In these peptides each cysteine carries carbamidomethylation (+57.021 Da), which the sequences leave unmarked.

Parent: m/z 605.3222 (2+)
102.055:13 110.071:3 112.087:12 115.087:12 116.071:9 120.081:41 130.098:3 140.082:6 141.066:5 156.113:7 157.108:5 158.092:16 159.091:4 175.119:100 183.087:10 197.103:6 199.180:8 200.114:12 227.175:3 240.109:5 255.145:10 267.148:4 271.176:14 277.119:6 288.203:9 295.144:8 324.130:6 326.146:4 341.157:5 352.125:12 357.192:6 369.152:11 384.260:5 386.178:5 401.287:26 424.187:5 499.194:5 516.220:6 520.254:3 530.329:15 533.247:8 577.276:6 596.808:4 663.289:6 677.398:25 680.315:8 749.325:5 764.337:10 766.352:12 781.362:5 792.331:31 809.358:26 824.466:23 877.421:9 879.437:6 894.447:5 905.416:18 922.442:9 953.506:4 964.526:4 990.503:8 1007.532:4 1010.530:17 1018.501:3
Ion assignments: y1 +R = 175.119 | y2 +I = 288.203 | y3 +L = 401.287 | y4 +E = 530.329 | y5 +F = 677.398 | y6 +F = 824.466 | y7 +E = 953.506 | y8 +G = 1010.530 | b1 +(carb)-R = 200.114 | b3 +GE = 386.178 | b4 +F = 533.247 | b5 +F = 680.315 | b6 +E = 809.358 | b7 +L = 922.442 | y1-H2O = 157.108 | y1-NH3 = 158.092 | y2-NH3 = 271.176 | y3-NH3 = 384.260 | b2-NH3 = 240.109 | b3-NH3 = 369.152 | b4-NH3 = 516.220 | b5-NH3 = 663.289 | b6-NH3 = 792.331 | b7-NH3 = 905.416 | b8-NH3 = 1018.501 | a6 = 781.362 | a7 = 894.447 | prec-NH3(2+) = 596.808 | int(LI-CO) = 199.180 | int(LI) = 227.175 | int(FF-CO) = 267.148 | int(EF) = 277.119 | int(FF) = 295.144 | int(EFF) = 424.187 | immonium E = 102.055 | immonium R-NH3 = 112.087 | immonium F = 120.081
First choice: (carb)-RGEFFELIR
Confidence: 0.99
Mods: carbamylation on the N-terminus | Theoretical neutral mass: 1208.6302 Da | Error: -0.3 ppm | Explained intensity: 75% | From protein: cGMP-specific 3',5'-cyclic phosphodiesterase (PDE5A, O76074) | Species: Homo sapiens | Measured neutral mass: 1208.630 Da | Order not fixed by the main ion series: none

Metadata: The sample originates from Homo sapiens. Conditions of this sample: clinical group: histologically normal; time: adult; material: platelets; extract: basic reversed-phase peptide fractionation; method: basic reversed-phase fractionation, LTQ Orbitrap Velos; fraction: 21. The enzyme used for digestion was trypsin. Peptide fragmentation: HCD.